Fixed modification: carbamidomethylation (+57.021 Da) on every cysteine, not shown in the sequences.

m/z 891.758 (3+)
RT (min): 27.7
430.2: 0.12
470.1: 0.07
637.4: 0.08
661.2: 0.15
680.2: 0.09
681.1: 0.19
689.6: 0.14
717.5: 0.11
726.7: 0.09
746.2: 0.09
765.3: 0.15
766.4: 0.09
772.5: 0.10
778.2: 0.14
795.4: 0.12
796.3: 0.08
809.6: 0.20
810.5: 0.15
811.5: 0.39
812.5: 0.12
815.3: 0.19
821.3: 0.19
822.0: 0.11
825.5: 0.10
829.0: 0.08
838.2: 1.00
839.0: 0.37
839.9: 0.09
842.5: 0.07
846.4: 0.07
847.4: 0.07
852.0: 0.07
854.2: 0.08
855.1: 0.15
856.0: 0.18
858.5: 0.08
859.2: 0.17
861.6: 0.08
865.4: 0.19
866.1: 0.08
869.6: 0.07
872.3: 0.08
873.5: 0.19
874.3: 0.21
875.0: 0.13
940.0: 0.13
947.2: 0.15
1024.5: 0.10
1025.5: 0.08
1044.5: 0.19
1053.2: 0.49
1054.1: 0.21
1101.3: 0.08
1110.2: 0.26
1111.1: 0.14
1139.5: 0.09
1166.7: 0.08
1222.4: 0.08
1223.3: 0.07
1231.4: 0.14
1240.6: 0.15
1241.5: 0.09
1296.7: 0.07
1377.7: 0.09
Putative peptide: VIELNPDKNCIHTDNDEQISYR
ID confidence: secure, 99%
Chemical formula: C112H177N33O41S; Theoretical neutral mass: 2672.2500 Da; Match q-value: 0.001; Observed mass: 2672.252 Da; Residues whose order the peaks leave open: V1-I2, P6-D7, K8-C10, N15-D16, E17-R22
Ion assignments:
430.2: 0.12 = none
470.1: 0.07 = none
637.4: 0.08 = none
661.2: 0.15 = none
680.2: 0.09 = none
681.1: 0.19 = none
689.6: 0.14 = y11 2+
717.5: 0.11 = b12 2+
726.7: 0.09 = none
746.2: 0.09 = y12 2+
765.3: 0.15 = none
766.4: 0.09 = none
772.5: 0.10 = none
778.2: 0.14 = none
795.4: 0.12 = y6
796.3: 0.08 = y6 isotope
809.6: 0.20 = none
810.5: 0.15 = none
811.5: 0.39 = none
812.5: 0.12 = none
815.3: 0.19 = none
821.3: 0.19 = y20 3+
822.0: 0.11 = none
825.5: 0.10 = b14 2+
829.0: 0.08 = none
838.2: 1.00 = none
839.0: 0.37 = none
839.9: 0.09 = none
842.5: 0.07 = none
846.4: 0.07 = none
847.4: 0.07 = none
852.0: 0.07 = none
854.2: 0.08 = none
855.1: 0.15 = none
856.0: 0.18 = none
858.5: 0.08 = none
859.2: 0.17 = none
861.6: 0.08 = none
865.4: 0.19 = none
866.1: 0.08 = none
869.6: 0.07 = none
872.3: 0.08 = none
873.5: 0.19 = b15-H2O 2+
874.3: 0.21 = none
875.0: 0.13 = none
940.0: 0.13 = b16 2+
947.2: 0.15 = y15 2+
1024.5: 0.10 = y8
1025.5: 0.08 = none
1044.5: 0.19 = none
1053.2: 0.49 = y17 2+
1054.1: 0.21 = none
1101.3: 0.08 = none
1110.2: 0.26 = y18 2+
1111.1: 0.14 = none
1139.5: 0.09 = y9
1166.7: 0.08 = y19 2+
1222.4: 0.08 = none
1223.3: 0.07 = none
1231.4: 0.14 = y20 2+
1240.6: 0.15 = y10
1241.5: 0.09 = y10 isotope
1296.7: 0.07 = b11
1377.7: 0.09 = y11

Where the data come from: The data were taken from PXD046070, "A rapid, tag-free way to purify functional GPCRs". Origin (species): Chlorocebus aethiops. Experimental condition: material: affinity-purified beta2 adrenergic receptor fractions, gel band; treatment: Galpha C-terminal peptide affinity purification. For digestion, trypsin was used. The spectra come from Orbitrap Fusion, and fragmentation was by CID. Fragment masses are of low resolution, good to about 0.5 m/z.